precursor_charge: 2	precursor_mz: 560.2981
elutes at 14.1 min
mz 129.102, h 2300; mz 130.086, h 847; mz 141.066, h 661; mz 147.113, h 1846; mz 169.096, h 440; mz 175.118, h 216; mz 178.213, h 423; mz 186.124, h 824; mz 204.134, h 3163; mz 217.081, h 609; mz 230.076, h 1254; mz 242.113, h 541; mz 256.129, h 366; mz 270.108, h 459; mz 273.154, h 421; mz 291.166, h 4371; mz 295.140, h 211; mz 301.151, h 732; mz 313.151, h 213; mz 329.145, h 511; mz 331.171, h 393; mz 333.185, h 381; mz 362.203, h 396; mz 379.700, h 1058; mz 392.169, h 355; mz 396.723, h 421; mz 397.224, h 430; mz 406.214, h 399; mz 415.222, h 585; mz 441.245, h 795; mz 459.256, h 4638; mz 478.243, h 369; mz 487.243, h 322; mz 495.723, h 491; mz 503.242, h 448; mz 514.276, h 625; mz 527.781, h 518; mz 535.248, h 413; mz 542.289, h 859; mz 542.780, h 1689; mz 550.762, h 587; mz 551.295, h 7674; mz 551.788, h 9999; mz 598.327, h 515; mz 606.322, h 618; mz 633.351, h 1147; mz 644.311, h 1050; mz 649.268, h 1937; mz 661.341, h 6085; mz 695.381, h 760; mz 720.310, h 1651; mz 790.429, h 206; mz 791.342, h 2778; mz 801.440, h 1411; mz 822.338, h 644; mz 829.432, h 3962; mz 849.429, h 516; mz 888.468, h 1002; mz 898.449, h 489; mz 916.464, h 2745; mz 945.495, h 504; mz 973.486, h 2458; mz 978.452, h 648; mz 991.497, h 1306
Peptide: QGRTAFPASGK
Reliability: confident
Intensity explained: 73%
Bonds covered: 6 of 10
Fragment ions: y1-H2O+ = 129.102, y1-NH3+ = 130.086, y1+ = 147.113, int(PA) = 169.096, y2-H2O+ = 186.124, y2+ = 204.134, int(PAS) = 256.129, y3-H2O+ = 273.154, y3+ = 291.166, int(PASG) = 313.151, b6++ = 331.171, y4+ = 362.203, b7++ = 379.700, b8-H2O++ = 406.214, b8++ = 415.222, y5-H2O+ = 441.245, y5+ = 459.256, b10-H2O++ = 478.243, b10++ = 487.243, b5+ = 514.276, p-H2O++ = 551.295, p-NH3++ = 551.788, y6+ = 606.322, a6+ = 633.351, b6-NH3+ = 644.311, b6+ = 661.341, a8+ = 801.440, b8+ = 829.432, a9+ = 888.468, b9-H2O+ = 898.449, b9+ = 916.464, a10+ = 945.495, b10+ = 973.486

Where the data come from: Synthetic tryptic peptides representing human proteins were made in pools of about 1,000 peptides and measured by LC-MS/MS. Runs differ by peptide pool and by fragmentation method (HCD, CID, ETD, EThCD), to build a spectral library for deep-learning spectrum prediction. Synthetic tryptic peptide pools, 1 h LC gradient, Orbitrap Fusion Lumos, DDA with HCD, ion trap CID, ETD fragmentation methods. Sample details: run type: standard; material: synthetic tryptic peptide pool. Precursors were fragmented using HCD. No biological sample was used; the peptides were synthesised.